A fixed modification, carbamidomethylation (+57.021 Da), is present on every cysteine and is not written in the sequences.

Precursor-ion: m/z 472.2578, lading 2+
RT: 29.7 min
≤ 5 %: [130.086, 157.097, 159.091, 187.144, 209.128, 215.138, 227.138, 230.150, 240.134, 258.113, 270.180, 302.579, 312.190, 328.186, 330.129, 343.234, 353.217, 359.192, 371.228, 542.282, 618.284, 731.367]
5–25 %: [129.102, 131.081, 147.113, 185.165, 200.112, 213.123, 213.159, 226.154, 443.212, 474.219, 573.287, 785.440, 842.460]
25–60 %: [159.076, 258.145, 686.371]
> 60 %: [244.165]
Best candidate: TGVLVDDPK
Conf.: near certain, 99%
Bonds covered: 8 of 8; Stretches of unproven order: none
Peak identities: 147.113 (y1) | 244.165 (y2) | 359.192 (y3) | 474.219 (y4) | 573.287 (y5) | 686.371 (y6) | 785.440 (y7) | 842.460 (y8) | 159.076 (b2) | 258.145 (b3) | 371.228 (b4) | 129.102 (y1-H2O) | 130.086 (y1-NH3) | 226.154 (y2-H2O) | 227.138 (y2-NH3) | 240.134 (b3-H2O) | 353.217 (b4-H2O) | 131.081 (a2) | 230.150 (a3) | 343.234 (a4) | 157.097 (GV internal) | 185.165 (VL-CO internal) | 213.159 (VL internal) | 270.180 (GVL internal) | 328.186 (LVD internal) | 330.129 (VDD internal) | 443.212 (LVDD internal)

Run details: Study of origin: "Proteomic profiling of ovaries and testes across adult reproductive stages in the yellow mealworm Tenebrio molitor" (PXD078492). The specimen is from Tenebrio molitor. Sample details: material: ovary; time: 1 days post-eclosion. Enzymatic digestion was performed using trypsin. Instrument used: Q Exactive HF. Fragmentation used: HCD.